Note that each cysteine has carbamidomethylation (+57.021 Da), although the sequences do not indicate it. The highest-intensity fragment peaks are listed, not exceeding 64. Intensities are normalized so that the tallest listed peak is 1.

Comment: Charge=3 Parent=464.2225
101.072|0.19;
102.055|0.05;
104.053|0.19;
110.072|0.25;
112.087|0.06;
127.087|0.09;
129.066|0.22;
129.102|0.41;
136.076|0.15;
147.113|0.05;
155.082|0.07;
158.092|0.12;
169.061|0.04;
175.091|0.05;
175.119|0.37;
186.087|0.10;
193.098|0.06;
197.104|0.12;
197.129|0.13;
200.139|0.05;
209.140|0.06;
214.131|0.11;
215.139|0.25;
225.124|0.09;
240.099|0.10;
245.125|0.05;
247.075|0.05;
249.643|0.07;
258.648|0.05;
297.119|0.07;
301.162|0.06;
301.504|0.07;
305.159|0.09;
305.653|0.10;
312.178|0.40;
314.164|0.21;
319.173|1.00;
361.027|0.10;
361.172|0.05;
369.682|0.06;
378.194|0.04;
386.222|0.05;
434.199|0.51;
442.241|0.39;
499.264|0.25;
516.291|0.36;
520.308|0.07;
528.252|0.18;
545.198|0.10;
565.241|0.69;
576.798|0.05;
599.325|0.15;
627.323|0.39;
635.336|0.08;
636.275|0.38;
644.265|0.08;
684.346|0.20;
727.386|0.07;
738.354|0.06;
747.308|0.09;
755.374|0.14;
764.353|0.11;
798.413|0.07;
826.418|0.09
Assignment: GRLDGQQAMDGSR [99%]
PTMs: none; Calculated mass: 1389.6419 Da; Mass error: +2.7 ppm; Bond coverage: 9 of 12; Neutral mass: 1389.646 Da; Order not shown by the fragments: G1-R2, L3-D4, G11-S12
Peak labels:
101.072|0.19 (immonium Q);
102.055|0.05 (?);
104.053|0.19 (immonium M);
110.072|0.25 (?);
112.087|0.06 (immonium R-NH3);
127.087|0.09 (?);
129.066|0.22 (?);
129.102|0.41 (?);
136.076|0.15 (?);
147.113|0.05 (?);
155.082|0.07 (?);
158.092|0.12 (y1-NH3);
169.061|0.04 (?);
175.091|0.05 (?);
175.119|0.37 (y1);
186.087|0.10 (internal-GQ);
193.098|0.06 (?);
197.104|0.12 (b2-NH3);
197.129|0.13 (?);
200.139|0.05 (?);
209.140|0.06 (?);
214.131|0.11 (b2);
215.139|0.25 (?);
225.124|0.09 (?);
240.099|0.10 (?);
245.125|0.05 (y2-NH3);
247.075|0.05 (internal-MD);
249.643|0.07 (?);
258.648|0.05 (?);
297.119|0.07 (?);
301.162|0.06 (y3-H2O);
301.504|0.07 (?);
305.159|0.09 (b6-H2O^2);
305.653|0.10 (b6-NH3^2);
312.178|0.40 (?);
314.164|0.21 (b6^2);
319.173|1.00 (y3);
361.027|0.10 (?);
361.172|0.05 (?);
369.682|0.06 (b7-NH3^2);
378.194|0.04 (b7^2);
386.222|0.05 (?);
434.199|0.51 (y4);
442.241|0.39 (b4);
499.264|0.25 (b5);
516.291|0.36 (?);
520.308|0.07 (?);
528.252|0.18 (?);
545.198|0.10 (?);
565.241|0.69 (y5);
576.798|0.05 (?);
599.325|0.15 (a6);
627.323|0.39 (b6);
635.336|0.08 (?);
636.275|0.38 (y6);
644.265|0.08 (?);
684.346|0.20 (?);
727.386|0.07 (a7);
738.354|0.06 (b7-NH3);
747.308|0.09 (y7-NH3);
755.374|0.14 (b7);
764.353|0.11 (?);
798.413|0.07 (?);
826.418|0.09 (b8)

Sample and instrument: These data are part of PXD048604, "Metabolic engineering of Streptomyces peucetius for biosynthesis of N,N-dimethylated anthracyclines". Derived from Streptomyces peucetius subsp. caesius. Protein digestion was performed with trypsin. Fragmentation by HCD; spectra measured on Q Exactive HF.